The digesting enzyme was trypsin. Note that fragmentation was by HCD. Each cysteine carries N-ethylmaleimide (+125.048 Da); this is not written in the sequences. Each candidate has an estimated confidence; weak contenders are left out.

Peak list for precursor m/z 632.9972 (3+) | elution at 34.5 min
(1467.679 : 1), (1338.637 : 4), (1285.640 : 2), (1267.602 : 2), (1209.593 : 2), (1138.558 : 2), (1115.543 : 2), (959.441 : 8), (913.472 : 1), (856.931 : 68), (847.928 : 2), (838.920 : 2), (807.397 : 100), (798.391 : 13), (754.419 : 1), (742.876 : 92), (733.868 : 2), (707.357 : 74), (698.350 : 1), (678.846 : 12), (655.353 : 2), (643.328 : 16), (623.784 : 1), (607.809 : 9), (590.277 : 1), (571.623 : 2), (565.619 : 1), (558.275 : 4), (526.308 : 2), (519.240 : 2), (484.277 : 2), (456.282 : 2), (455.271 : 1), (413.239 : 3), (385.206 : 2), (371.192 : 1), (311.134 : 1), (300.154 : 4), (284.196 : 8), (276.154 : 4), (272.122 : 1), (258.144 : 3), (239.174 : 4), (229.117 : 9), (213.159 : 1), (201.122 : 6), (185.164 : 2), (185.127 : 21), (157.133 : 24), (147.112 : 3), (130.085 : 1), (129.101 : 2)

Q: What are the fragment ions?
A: 147.11 y1 +K | 276.15 y2 +E | 519.24 y5 +GGE | 590.28 y6 +A | 959.44 y10 | 1115.54 y11 +R | 558.28 y11++ | 607.81 y12++ +V | 1285.64 y13 +A | 643.33 y13++ | 678.85 y14++ +A | 707.36 y15++ +G | 742.88 y16++ +A | 807.40 y17++ +E | 856.93 y18++ +V | 571.62 y18+++ | 913.47 y19++ +L | 185.13 b2 +AL | 284.20 b3 +V | 413.24 b4 +E | 484.28 b5 +A | 129.10 y1-H2O | 130.09 y1-NH3 | 258.14 y2-H2O | 698.35 y15-H2O++ | 733.87 y16-H2O++ | 798.39 y17-H2O++ | 847.93 y18-H2O++ | 157.13 a2 | 456.28 a5 | 185.16 internal LV-CO | 201.12 internal VE-CO | 213.16 internal LV | 229.12 internal VE | 300.15 internal VEA

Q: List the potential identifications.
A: ALVEAGAAVRPGTNAGGEEK
Estimated confidence: high
Could also be: nothing close